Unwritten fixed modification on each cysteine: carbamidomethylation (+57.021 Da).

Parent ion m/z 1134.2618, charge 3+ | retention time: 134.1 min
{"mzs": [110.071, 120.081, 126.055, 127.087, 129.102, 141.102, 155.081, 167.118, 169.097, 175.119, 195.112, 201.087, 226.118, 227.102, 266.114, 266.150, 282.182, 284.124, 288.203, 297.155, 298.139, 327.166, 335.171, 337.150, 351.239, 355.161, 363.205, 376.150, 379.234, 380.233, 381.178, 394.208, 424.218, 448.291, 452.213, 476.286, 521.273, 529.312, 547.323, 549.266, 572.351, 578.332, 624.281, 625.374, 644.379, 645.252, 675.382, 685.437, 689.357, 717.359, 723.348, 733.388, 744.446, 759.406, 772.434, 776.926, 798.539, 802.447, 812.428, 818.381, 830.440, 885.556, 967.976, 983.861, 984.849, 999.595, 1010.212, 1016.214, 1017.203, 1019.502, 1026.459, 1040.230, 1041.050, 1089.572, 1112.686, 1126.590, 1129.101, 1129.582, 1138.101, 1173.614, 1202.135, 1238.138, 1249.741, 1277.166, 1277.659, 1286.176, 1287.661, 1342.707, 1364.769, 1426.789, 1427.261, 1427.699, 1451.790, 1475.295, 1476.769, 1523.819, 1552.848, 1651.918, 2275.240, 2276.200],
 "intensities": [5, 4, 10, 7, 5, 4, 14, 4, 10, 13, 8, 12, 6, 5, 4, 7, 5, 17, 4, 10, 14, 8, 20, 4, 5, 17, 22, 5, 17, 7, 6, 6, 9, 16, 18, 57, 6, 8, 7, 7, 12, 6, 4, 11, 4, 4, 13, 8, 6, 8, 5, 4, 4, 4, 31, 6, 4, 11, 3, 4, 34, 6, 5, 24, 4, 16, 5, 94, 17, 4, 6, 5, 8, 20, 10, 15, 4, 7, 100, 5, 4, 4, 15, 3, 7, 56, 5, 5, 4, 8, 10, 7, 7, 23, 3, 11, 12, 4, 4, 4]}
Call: GPEAPPPALPAGAPPPCTAVTSDHLNSLLGNILR
Confidence: firm
Also possible: none found
Modifications: only the fixed ones; Precursor error: +0.8 ppm; Share of listed intensity explained: 67%; Backbone bonds with an ion: 24 of 33; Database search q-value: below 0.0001; Protein: Ryanodine receptor 1 (Ryr1, E9PZQ0); Location: 3289-3322; Protein's organism: Mus musculus; Neutral mass: 3399.764 Da; Order taken from the database: G1-P2, P7-A8, P10-A11, P16-A19, S27-L28, G30-I32
Marked peaks: y1 175.119, y2 288.203, y5 572.351, y6 685.437, y8 885.556, y9 999.595, y10 1112.686, y11 1249.741, y11 2+ 625.374, y12 1364.769, y13 1451.790, y14 1552.848, y14 2+ 776.926, y15 1651.918, y19 2+ 1041.050, y20 2+ 1089.572, y21 2+ 1138.101, y22 2+ 1173.614, y23 2+ 1202.135, y25 2+ 1286.176, y26 2+ 1342.707, y29 2+ 1475.295, y30 2+ 1523.819, b2 155.081, b3 284.124, b4 355.161, b5 452.213, b6 549.266, b8 717.359, b9 830.440, b13 1126.590, y21-H2O 2+ 1129.101, y21-NH3 2+ 1129.582, y25-H2O 2+ 1277.166, y25-NH3 2+ 1277.659, b3-H2O 266.114, b4-H2O 337.150, b9-H2O 812.428, a2 127.087, a4 327.166, a5 424.218, a6 521.273, a9 802.447, internal AP-CO 141.102, internal PP-CO 167.118, internal AP 169.097, internal PP 195.112, internal EA 201.087, internal PAG 226.118, internal PE 227.102, internal APP 266.150, internal PAL 282.182, internal PAGA 297.155, internal PEA 298.139, internal APPP 363.205, internal PPAL 379.234, internal PAGAP 394.208, internal PPPAL 476.286, internal PPALPA 547.323, internal PPPCTA 624.281, imm. H 110.071

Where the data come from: The sample was sourced from Mus musculus. Sample details: genotype: wild type; material: skeletal muscle; extract: integral membrane fraction (carbonate-extracted); time: adult. Digestion of the proteins employed trypsin.